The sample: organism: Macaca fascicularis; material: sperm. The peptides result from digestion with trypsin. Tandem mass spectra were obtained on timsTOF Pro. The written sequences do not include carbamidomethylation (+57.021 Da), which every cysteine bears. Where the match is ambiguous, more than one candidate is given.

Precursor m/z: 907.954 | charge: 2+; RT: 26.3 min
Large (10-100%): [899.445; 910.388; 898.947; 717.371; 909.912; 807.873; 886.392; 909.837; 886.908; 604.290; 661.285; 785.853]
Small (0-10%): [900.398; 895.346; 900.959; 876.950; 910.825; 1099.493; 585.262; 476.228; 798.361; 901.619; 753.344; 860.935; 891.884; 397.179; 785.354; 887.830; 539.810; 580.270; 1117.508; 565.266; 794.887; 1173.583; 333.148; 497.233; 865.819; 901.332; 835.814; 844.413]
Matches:
1. QKQEEVQEVLQEAEK	0.60
2. anything else	0.40
Annotation:
* 476.228 = y4
* 497.233 = b4-NH3
* 604.290 = y5
* 717.371 = y6
* 898.947 = parent-H2O++
* 899.445 = parent-NH3++